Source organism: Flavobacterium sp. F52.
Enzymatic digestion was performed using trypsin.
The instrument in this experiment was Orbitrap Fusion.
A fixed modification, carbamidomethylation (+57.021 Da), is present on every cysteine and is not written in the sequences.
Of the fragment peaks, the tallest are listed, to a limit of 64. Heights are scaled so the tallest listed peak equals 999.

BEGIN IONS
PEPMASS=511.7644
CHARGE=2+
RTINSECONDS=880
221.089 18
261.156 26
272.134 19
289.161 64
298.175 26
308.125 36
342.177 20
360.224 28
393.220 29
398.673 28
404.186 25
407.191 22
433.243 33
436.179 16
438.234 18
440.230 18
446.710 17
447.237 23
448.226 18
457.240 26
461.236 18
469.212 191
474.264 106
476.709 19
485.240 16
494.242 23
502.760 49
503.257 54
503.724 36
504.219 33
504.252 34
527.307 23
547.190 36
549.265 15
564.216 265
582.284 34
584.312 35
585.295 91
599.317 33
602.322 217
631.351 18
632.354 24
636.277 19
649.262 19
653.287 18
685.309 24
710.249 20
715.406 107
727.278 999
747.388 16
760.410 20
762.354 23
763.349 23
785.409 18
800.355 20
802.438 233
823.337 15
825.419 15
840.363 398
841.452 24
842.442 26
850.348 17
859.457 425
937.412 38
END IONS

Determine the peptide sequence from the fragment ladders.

The precursor m/z of 511.7644 at charge 2+ translates to a neutral mass of 1021.514 Da.

y-ion ladder, read starting at the C-terminus, from H2O plus a proton (19.018):
y2 261.156: +242.138 = a gap that may be E + L/I, or K + N (this step gives no order)
y3 360.224: +99.068 = V
y4 474.264: +114.040 = N
y5 602.322: +128.058 = Q
y6 715.406: +113.084 = L/I
y7 802.438: +87.032 = S
y8 859.457: +57.019 = G
From the last y ion up to MH+: 163.06 = Y

b ions: N-terminus first, starting mass one proton (1.007):
b2 221.089: +220.082 = a gap that may be G + Y (this step gives no order)
b3 308.125: +87.036 = S
b5 549.265: +241.140 = a gap that may be L/I + Q (this step gives no order)

Reading, N- to C-terminus: YGSLQNV{242.138} (unresolved stretches are given as masses). L = Leu or Ile.

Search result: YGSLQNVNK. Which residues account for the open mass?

The gap of 242.138 is NK, calculated 242.138.
Peptide mass: 1021.519 Da (calculated).

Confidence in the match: 99%
Peaks accounted for: 221.089 b2, 261.156 y2, 308.125 b3, 342.177 QNV internal, 360.224 y3, 457.240 y4-17, 474.264 y4, 502.760 p-18^2, 503.257 p-17^2, 549.265 b5, 585.295 y5-17, 602.322 y5, 715.406 y6, 785.409 y7-17, 802.438 y7, 841.452 y8-18, 842.442 y8-17, 859.457 y8
Apparently also in the isolation window: SPIYCDNR (2+, m/z 512.73): 289.161 y2, 298.175 b3, 404.186 y3, 461.236 b4, 564.216 y4, 727.278 y5, 840.363 y6, 937.412 y7